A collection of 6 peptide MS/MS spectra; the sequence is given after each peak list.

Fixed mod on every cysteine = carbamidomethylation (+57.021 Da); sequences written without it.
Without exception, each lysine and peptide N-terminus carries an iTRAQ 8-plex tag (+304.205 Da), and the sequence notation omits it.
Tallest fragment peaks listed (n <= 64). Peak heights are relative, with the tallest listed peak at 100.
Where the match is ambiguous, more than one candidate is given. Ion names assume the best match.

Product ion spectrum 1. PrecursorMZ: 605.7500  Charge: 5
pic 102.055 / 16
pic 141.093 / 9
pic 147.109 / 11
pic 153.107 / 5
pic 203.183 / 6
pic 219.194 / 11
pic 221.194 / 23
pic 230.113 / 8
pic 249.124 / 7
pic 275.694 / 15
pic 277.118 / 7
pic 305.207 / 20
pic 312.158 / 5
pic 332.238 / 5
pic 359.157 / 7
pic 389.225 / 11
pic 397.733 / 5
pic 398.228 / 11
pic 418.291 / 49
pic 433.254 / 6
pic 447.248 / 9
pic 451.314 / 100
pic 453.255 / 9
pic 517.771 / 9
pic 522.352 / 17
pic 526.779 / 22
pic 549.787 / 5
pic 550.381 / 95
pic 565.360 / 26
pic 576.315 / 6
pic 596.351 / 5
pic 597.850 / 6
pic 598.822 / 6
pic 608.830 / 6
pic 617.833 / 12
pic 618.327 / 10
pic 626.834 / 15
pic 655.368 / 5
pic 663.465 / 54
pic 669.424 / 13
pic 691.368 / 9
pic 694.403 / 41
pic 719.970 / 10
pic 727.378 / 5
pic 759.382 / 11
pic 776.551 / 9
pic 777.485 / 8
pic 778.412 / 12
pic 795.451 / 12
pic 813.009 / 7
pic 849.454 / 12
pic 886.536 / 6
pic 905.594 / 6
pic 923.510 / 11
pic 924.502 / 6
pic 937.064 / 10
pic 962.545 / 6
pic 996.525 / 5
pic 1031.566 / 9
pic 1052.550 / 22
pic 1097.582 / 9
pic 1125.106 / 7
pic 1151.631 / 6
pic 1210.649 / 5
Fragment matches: 451.314 -> y(1) +K; 550.381 -> y(2) +V; 275.694 -> y(2) 2+; 663.465 -> y(3) +I; 332.238 -> y(3) 2+; 776.551 -> y(4) +I; 905.594 -> y(5) +E; 719.970 -> y(7) 2+ +TK; 777.485 -> y(8) 2+ +D; 813.009 -> y(9) 2+ +A; 886.536 -> y(10) 2+ +F; 937.064 -> y(11) 2+ +T; 418.291 -> b(1) +I; 565.360 -> b(2) +F; 694.403 -> b(3) +E; 795.451 -> b(4) +T; 923.510 -> b(5) +Q; 1052.550 -> b(6) +E; 1151.631 -> b(7) +V; 230.113 -> internal-TQ; 249.124 -> internal-TF; 277.118 -> internal-FE; 359.157 -> internal-ETQ; 102.055 -> immonium E
Proposed peptide: IFETQEVTFADTKEIIVK selected as M+1
Confidence: almost certain, 99%
Also possible: none in contention
Monoisotopic mass: 3022.7359 Da | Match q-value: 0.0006 | Neutral mass: 3023.714 Da (M+1 peak)

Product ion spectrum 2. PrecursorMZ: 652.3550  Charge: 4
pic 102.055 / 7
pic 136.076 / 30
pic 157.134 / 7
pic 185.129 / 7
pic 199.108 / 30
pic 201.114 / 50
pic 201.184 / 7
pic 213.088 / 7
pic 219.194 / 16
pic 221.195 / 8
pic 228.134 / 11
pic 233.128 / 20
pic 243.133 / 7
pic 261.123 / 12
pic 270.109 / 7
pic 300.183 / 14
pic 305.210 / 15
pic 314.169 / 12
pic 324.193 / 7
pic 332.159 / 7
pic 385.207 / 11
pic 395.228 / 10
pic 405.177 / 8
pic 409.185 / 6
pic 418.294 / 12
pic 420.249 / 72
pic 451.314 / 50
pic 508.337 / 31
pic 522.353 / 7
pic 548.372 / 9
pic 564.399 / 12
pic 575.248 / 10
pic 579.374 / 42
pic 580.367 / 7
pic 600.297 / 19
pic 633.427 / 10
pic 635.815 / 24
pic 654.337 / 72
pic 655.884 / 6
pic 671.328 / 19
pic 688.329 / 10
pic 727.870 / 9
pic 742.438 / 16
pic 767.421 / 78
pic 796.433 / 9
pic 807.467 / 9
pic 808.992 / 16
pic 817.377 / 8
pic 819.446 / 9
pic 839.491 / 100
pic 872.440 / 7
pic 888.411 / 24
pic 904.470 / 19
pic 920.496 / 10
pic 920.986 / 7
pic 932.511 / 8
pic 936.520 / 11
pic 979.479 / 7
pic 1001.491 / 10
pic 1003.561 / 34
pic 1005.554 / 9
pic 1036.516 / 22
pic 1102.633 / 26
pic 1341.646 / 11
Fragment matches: 451.314 -> y(1) +K; 508.337 -> y(2) +G; 579.374 -> y(3) +A; 742.438 -> y(4) +Y; 839.491 -> y(5) +P; 420.249 -> y(5) 2+; 920.496 -> y(15) 2+; 654.337 -> b(3) +FSD; 767.421 -> b(4) +I; 1036.516 -> b(7) +PN[Deamidated]G; 1341.646 -> b(10) +YAA; 157.134 -> internal-AI-CO; 185.129 -> internal-AI; 213.088 -> internal-PN[Deamidated]; 233.128 -> internal-PY-CO; 243.133 -> internal-IE; 261.123 -> internal-PY; 270.109 -> internal-PN[Deamidated]G; 314.169 -> internal-AIE; 332.159 -> internal-PYA; 385.207 -> internal-AAIE; 102.055 -> immonium E; 136.076 -> immonium Y; 305.210 -> intact tag
Proposed peptide: FSDIPN[Deamidated]GYAAIEAIPYAGK
Confidence: highly likely, 95%
Also possible: none in contention
Monoisotopic mass: 2605.3889 Da | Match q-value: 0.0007 | Protein match: Uncharacterized protein (PTTT1_LOCUS19954, A0A8J9SUV6) | Protein's organism: Phaeodactylum tricornutum | Neutral mass: 2605.391 Da

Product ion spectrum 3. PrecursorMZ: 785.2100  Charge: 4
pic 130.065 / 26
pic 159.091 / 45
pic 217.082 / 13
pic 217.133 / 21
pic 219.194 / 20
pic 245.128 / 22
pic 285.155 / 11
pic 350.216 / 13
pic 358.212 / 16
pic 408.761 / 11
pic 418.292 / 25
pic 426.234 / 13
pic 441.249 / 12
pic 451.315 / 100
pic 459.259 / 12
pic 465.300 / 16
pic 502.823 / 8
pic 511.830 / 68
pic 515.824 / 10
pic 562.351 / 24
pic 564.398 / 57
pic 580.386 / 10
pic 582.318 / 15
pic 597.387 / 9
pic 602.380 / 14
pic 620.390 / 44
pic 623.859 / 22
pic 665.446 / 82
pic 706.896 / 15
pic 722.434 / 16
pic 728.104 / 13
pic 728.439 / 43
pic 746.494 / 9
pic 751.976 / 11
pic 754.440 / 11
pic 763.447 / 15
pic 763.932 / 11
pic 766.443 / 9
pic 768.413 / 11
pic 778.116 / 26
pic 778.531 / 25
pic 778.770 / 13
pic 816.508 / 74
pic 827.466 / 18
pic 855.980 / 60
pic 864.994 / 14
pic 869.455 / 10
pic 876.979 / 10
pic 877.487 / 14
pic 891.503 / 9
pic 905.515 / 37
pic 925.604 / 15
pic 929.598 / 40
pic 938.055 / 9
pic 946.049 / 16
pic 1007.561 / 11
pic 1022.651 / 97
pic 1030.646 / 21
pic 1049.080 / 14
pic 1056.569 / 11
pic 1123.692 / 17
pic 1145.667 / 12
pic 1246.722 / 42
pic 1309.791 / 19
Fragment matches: 451.315 -> y(1) +K; 564.398 -> y(2) +L; 665.446 -> y(3) +T; 778.531 -> y(4) +L; 925.604 -> y(5) +F; 1022.651 -> y(6) +P; 511.830 -> y(6) 2+; 1123.692 -> y(7) +T; 562.351 -> y(7) 2+; 1309.791 -> y(8) +W; 946.049 -> y(14) 2+; 418.292 -> b(1) +I; 620.390 -> b(3) +TT; 816.508 -> b(5) +PV; 929.598 -> b(6) +L; 1030.646 -> b(7) +T; 1145.667 -> b(8) +D; 1246.722 -> b(9) +T; 502.823 -> y(6)-H2O 2+; 602.380 -> b(3)-H2O; 217.082 -> internal-TD; 217.133 -> internal-PF-CO; 245.128 -> internal-PF; 285.155 -> internal-QGV; 358.212 -> internal-PFL; 426.234 -> internal-PSIQ; 459.259 -> internal-TPFL; 582.318 -> internal-PSIQGV; 159.091 -> immonium W
Proposed peptide: ITTPVLTDTPSIQGVWTPFLTLK selected as M+1
Confidence: almost certain, 99%
Also possible: none in contention
Monoisotopic mass: 3135.8045 Da | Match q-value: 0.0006 | Protein match: Large ribosomal subunit protein mL43 (PTTT1_LOCUS11191, A0A8J9T196) | Protein's organism: Phaeodactylum tricornutum | Neutral mass: 3136.811 Da (M+1 peak)

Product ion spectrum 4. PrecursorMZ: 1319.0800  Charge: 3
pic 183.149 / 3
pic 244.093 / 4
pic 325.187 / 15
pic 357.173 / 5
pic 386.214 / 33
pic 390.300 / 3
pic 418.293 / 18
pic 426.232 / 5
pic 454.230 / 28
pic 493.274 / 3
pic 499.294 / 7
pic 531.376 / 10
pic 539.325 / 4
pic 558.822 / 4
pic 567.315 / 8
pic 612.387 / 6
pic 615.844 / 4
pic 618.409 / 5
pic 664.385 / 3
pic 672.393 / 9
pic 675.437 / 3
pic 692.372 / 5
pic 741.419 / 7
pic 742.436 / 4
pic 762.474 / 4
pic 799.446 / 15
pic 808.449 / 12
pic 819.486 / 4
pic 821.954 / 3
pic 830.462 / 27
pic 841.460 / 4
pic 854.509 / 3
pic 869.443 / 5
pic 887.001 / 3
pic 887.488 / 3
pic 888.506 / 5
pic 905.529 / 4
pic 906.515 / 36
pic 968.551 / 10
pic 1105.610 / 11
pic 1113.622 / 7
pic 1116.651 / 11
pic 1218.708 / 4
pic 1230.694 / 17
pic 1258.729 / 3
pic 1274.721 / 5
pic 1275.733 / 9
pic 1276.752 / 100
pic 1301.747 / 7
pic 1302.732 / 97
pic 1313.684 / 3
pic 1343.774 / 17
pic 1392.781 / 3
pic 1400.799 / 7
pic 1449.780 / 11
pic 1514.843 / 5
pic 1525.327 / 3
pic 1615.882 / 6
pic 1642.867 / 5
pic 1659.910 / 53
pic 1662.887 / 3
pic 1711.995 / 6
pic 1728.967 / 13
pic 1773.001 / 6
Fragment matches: 386.214 -> y(3) +PNR; 499.294 -> y(4) +I; 612.387 -> y(5) +L; 741.419 -> y(6) +E; 854.509 -> y(7) +I; 968.551 -> y(8) +N; 1105.610 -> y(9) +H; 1218.708 -> y(10) +I; 1449.780 -> y(13) +GSS; 1659.910 -> y(15) +PL; 830.462 -> y(15) 2+; 1773.001 -> y(16) +I; 887.001 -> y(16) 2+; 1113.622 -> y(20) 2+; 418.293 -> b(1) +I; 531.376 -> b(2) +L; 618.409 -> b(3) +S; 675.437 -> b(4) +G; 762.474 -> b(5) +S; 819.486 -> b(6) +G; 906.515 -> b(7) +S; 1116.651 -> b(9) +PL; 1230.694 -> b(10) +N; 1343.774 -> b(11) +I; 1400.799 -> b(12) +G; 1514.843 -> b(13) +N; 1615.882 -> b(14) +T; 1728.967 -> b(15) +L; 1642.867 -> y(15)-NH3; 821.954 -> y(15)-NH3 2+; 888.506 -> b(7)-H2O; 1662.887 -> b(30)-H2O 2+; 390.300 -> a(1); 244.093 -> internal-NE; 325.187 -> internal-PLN; 357.173 -> internal-LNE; 426.232 -> internal-NTLP; 454.230 -> internal-PLNE; 567.315 -> internal-PLNEI
Proposed peptide: ILSGSGSPLNIGNTLPLNEIPLGSSIHNIELIPNR selected as M+1
Confidence: highly likely, 95%
Also possible: none in contention
Monoisotopic mass: 3953.1893 Da | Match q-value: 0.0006 | Protein match: Large ribosomal subunit protein uL2c (rpl2, A0T0I1) | Protein's organism: Phaeodactylum tricornutum | Neutral mass: 3954.218 Da (M+1 peak)

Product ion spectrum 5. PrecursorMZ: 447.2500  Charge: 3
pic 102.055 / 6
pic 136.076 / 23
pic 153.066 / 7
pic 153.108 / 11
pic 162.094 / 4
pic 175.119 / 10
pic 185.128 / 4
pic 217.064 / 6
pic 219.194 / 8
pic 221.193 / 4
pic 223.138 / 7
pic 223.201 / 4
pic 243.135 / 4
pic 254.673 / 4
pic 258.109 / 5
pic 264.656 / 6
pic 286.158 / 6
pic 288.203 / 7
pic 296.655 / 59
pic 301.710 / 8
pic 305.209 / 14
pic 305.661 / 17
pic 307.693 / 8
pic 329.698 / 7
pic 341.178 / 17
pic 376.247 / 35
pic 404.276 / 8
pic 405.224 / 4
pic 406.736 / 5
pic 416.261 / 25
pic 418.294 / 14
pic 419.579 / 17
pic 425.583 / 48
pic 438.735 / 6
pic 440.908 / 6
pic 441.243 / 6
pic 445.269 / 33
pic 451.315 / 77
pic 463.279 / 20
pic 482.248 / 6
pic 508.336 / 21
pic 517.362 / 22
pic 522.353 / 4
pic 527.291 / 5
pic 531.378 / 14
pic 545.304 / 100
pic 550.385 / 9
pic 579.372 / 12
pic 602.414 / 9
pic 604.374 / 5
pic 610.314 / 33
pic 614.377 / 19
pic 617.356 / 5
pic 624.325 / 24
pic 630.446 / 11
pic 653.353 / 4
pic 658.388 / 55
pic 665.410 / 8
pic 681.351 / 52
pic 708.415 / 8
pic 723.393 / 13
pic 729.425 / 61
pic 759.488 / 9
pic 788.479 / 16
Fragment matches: 175.119 -> y(1) +R; 288.203 -> y(2) +L; 416.261 -> y(3) +Q; 545.304 -> y(4) +E; 658.388 -> y(5) +L; 329.698 -> y(5) 2+; 729.425 -> y(6) +A; 438.735 -> y(7) 2+ +M[Oxidation]; 482.248 -> y(8) 2+ +S; 376.247 -> b(1) +A; 463.279 -> b(2) +S; 610.314 -> b(3) +M[Oxidation]; 681.351 -> b(4) +A; 527.291 -> y(4)-H2O; 406.736 -> y(7)-CH4SO 2+; 445.269 -> b(2)-H2O; 617.356 -> b(4)-CH4SO; 425.583 -> p-CH4SO 3+; 440.908 -> p-H2O 3+; 441.243 -> p-NH3 3+; 185.128 -> internal-AL; 243.135 -> internal-LE; 258.109 -> internal-EQ; 102.055 -> immonium E
Proposed peptide: ASM[Oxidation]ALEQLR selected as M+1
Confidence: almost certain, 99%
Also possible: none in contention
Monoisotopic mass: 1337.7280 Da | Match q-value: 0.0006 | Protein match: V-type proton ATPase subunit C (PHATRDRAFT_55482, B7FTS7) | Protein's organism: Phaeodactylum tricornutum | Neutral mass: 1338.728 Da (M+1 peak)

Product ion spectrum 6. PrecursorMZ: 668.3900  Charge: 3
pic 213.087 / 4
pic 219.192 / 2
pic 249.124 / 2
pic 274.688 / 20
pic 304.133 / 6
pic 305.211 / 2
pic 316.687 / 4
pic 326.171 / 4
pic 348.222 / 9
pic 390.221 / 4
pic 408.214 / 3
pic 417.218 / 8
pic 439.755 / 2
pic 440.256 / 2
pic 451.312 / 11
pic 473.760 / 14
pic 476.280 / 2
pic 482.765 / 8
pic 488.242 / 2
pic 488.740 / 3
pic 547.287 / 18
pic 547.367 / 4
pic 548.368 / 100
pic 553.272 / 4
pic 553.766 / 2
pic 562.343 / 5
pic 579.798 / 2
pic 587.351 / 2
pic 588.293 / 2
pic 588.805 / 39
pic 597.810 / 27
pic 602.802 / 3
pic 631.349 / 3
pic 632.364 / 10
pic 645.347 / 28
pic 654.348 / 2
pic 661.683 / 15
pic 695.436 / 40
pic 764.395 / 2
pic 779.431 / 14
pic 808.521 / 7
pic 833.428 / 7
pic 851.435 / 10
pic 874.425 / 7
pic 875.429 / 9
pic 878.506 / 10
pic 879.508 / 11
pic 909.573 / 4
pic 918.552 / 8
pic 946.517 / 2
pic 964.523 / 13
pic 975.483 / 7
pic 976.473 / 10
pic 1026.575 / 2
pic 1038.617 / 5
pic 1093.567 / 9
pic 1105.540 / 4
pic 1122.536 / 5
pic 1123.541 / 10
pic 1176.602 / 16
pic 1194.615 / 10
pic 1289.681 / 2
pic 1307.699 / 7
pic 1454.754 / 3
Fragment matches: 451.312 -> y(1) +K; 548.368 -> y(2) +P; 274.688 -> y(2) 2+; 695.436 -> y(3) +F; 348.222 -> y(3) 2+; 808.521 -> y(4) +L; 909.573 -> y(5) +T; 1038.617 -> y(6) +E; 562.343 -> b(3) +SAV; 764.395 -> b(5) +DS; 851.435 -> b(6) +S; 964.523 -> b(7) +I; 1093.567 -> b(8) +E; 1194.615 -> b(9) +T; 1307.699 -> b(10) +L; 1454.754 -> b(11) +F; 833.428 -> b(6)-H2O; 946.517 -> b(7)-H2O; 1176.602 -> b(9)-H2O; 1289.681 -> b(10)-H2O; 305.211 -> intact tag
Proposed peptide: SAVDSSIETLFPK selected as M+1
Confidence: almost certain, 99%
Also possible: none in contention
Monoisotopic mass: 2001.1244 Da | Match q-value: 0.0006 | Protein match: Peptidase M50 domain-containing protein (PHATRDRAFT_44486, B7FUA2) | Protein's organism: Phaeodactylum tricornutum | Neutral mass: 2002.148 Da (M+1 peak)

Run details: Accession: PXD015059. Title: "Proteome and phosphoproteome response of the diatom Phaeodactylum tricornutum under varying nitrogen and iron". Source organism: Phaeodactylum tricornutum. Digest: trypsin. The measurements were made on LTQ Orbitrap Velos.